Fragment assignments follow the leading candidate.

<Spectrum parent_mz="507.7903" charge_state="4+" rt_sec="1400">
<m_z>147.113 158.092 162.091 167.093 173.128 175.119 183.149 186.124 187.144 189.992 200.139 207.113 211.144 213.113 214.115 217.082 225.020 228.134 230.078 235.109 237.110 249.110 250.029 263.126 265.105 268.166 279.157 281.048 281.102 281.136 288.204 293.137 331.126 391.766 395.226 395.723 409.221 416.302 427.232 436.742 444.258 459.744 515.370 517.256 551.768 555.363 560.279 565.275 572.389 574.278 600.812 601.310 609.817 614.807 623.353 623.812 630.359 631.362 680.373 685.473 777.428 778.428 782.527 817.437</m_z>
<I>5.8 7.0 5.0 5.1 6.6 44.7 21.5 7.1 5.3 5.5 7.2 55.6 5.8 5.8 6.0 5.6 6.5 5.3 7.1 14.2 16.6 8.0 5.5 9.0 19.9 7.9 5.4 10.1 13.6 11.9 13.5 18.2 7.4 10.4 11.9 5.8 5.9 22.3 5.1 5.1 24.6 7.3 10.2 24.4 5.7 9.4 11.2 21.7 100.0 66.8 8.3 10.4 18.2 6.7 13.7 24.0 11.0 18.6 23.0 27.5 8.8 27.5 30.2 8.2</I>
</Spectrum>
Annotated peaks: y1-NH3 (158.092) | y1 (175.119) | int. PI-CO (183.149) | y3-NH3++ (200.139) | b2-H2O (207.113) | int. PI (211.144) | int. TD (217.082) | int. DN (230.078) | int. PIG (268.166) | y2 (288.204) | int. TDN (331.126) | y7++ (391.766) | b7++ (409.221) | y3 (416.302) | b8++ (459.744) | y4 (515.370) | b9++ (517.256) | y5-NH3 (555.363) | b10-H2O++ (565.275) | y5 (572.389) | b10++ (574.278) | b11-H2O++ (614.807) | b5 (623.353) | b11++ (623.812) | b6 (680.373) | y6 (685.473) | y7 (782.527) | b7 (817.437)
Top hit: [-17.0265]-QIRIEGHTDNVPIGVKLR [0.99]
Mods: cyclisation to pyroglutamate on the N-terminus
Formula: C89H150N28O26
Error: +2.2 ppm
Explained intensity: 62%
Bonds covered: 13 of 17
Observed mass: 2027.132 Da

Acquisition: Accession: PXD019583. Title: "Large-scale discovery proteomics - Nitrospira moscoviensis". Taxonomy: Nitrospira moscoviensis. Cleaved with trypsin. Recorded on Q Exactive.